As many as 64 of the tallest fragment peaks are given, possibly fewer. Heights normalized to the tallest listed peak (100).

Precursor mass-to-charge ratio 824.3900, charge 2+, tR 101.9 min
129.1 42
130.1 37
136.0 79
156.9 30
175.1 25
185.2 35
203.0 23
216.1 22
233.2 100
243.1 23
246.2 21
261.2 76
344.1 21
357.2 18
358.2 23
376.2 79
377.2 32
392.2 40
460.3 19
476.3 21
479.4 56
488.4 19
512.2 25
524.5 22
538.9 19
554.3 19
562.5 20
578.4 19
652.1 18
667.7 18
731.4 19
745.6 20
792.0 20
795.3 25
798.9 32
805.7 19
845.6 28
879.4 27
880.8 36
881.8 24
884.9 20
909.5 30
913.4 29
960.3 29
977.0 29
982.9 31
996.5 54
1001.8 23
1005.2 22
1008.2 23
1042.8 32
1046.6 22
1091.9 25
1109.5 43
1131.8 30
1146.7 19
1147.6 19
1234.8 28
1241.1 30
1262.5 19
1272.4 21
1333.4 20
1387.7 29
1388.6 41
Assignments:
* 392.2 = y3
* 479.4 = y4
* 578.4 = y5
* 909.5 = y8
* 996.5 = y9
* 1109.5 = y10
* 376.2 = b3
* 129.1 = y1-H2O
* 358.2 = b3-H2O
* 233.2 = a2
* 243.1 = b2-H2O or y2-H2O
* 261.2 = y2 or b2
* 1387.7 = y12 or b12
* 136.0 = imm(Y)
Candidate peptides: {"FLDYLSDLCVSMNK": 0.99}
Mods: none
Monoisotopic mass: 1646.7684 Da
Precursor error: -1.8 ppm
Backbone bonds with an ion: 7 of 13
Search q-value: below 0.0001
From protein: Inositol 1,4,5-trisphosphate-gated calcium channel ITPR1 (Itpr1, P11881)
Protein positions: 630-643
Protein's organism: Mus musculus
Observed mass: 1646.765 Da

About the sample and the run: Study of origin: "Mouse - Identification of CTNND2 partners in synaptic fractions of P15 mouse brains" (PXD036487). Sample from Mus musculus. Sample details: strain: Swiss; material: brain synaptic membrane fraction; time: postnatal day 15. Digestion protease: trypsin. Instrument: Orbitrap Fusion (fragmentation by HCD). Fragment tolerance: 0.5 m/z.